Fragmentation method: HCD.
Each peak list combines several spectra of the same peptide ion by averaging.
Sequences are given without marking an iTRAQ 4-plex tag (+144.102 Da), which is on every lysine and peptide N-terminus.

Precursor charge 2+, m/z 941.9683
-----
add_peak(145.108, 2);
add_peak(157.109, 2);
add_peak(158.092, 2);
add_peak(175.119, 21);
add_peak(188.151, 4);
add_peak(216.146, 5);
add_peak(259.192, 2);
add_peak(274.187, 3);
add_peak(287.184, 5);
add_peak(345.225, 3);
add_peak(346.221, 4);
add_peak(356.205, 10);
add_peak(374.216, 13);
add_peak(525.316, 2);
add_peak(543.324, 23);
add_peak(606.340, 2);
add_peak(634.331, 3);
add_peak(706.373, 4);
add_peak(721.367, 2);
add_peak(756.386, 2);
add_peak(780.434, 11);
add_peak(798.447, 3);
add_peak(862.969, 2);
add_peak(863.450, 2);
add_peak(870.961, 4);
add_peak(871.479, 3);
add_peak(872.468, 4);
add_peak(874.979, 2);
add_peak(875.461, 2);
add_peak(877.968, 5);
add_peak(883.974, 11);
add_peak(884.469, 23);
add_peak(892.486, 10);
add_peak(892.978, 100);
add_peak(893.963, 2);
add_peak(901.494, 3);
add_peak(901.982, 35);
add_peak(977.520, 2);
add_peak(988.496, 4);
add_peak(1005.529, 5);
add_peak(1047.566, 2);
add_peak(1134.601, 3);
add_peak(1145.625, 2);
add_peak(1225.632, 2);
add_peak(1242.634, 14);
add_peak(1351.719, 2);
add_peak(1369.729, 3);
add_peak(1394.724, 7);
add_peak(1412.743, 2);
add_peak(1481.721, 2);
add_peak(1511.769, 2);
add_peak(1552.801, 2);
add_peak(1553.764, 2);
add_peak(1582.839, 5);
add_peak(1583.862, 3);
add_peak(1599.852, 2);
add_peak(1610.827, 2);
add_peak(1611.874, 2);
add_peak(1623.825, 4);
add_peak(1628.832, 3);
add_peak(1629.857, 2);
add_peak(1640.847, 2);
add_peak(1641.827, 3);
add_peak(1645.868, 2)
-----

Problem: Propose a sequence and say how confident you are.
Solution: {"AASPYSQRPAS(+79.97)PTAVR": "very high, 99%"}

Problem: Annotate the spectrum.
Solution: y1 at 175.119; y2 at 274.187; y3 at 345.225; y5 at 543.324; b1 at 216.146; b2 at 287.184; b3 at 374.216; b5 at 634.331; b6 at 721.367; b8 at 1005.529; y1-H2O at 157.109; y1-NH3 at 158.092; y5-H2O at 525.316; y8-H3PO4 at 780.434; y13-H3PO4++ at 706.373; b3-H2O at 356.205; b8-NH3 at 988.496; b11-H3PO4 at 1242.634; b14-H3PO4 at 1511.769; b14-H3PO4++ at 756.386; b15-H3PO4 at 1610.827; a1 at 188.151; a2 at 259.192; a3 at 346.221; a5 at 606.340; a8 at 977.520; precursor-H3PO4++ at 892.978; intact tag at 145.108